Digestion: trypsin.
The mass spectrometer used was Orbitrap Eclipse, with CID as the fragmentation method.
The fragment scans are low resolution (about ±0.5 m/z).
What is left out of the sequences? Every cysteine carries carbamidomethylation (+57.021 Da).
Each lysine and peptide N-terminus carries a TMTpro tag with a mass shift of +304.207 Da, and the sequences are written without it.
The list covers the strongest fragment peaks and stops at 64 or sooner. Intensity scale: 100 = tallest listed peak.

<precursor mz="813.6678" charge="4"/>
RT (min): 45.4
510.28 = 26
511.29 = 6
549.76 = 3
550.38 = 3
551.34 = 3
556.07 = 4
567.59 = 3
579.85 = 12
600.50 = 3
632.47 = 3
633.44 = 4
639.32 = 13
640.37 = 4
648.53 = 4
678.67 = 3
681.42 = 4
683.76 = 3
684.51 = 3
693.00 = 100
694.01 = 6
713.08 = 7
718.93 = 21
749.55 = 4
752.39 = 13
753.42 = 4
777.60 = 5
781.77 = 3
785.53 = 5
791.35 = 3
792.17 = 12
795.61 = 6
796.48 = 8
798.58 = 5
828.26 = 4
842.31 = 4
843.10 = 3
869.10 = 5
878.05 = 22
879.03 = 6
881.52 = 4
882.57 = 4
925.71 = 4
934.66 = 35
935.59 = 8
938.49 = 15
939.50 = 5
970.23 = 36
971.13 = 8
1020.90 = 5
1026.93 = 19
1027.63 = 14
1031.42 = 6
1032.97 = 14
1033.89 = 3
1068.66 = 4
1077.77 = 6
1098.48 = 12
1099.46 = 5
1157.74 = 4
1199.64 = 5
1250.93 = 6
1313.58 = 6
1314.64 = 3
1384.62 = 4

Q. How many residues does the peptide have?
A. Peptide length = 24 residues.

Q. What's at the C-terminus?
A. Arginine [R].

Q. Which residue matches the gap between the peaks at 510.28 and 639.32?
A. Between the peaks lies a gap of 129.04, matching glutamate (E), for which the residue mass is 129.04.

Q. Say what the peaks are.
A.
* 510.28 = y4
* 511.29 = y4 isotope
* 549.76 = y9 2+
* 639.32 = y5
* 640.37 = y5 isotope
* 693.00 = y12 2+ or b7 2+
* 749.55 = y13 2+
* 752.39 = y6
* 753.42 = y6 isotope
* 792.17 = b9 2+
* 878.05 = b11 2+
* 881.52 = y7
* 934.66 = b12 2+ or y17 2+
* 938.49 = y8
* 939.50 = y8 isotope
* 970.23 = b13 2+
* 1026.93 = b14 2+ or b23 3+
* 1077.77 = b15 2+
* 1098.48 = y9
* 1099.46 = y9 isotope
* 1157.74 = b16 2+
* 1199.64 = y10
* 1313.58 = y11
* 1314.64 = y11 isotope
* 1384.62 = y12

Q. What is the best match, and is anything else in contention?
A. {"SSETNEKPTTALANTCGELEPTHR": 0.99}

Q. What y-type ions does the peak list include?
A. y4, y5, y6, y7, y8, y9, y10, y11, y12 and y13.

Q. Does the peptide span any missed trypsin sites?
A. It has none.

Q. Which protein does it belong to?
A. Sterile alpha motif domain-containing protein 7 (SAMD7, Q7Z3H4), residues 237 to 260.

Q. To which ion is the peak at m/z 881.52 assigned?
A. The peak at m/z 881.52 comes from y7, that is, the last 7 residues (ELEPTHR), charge 1+.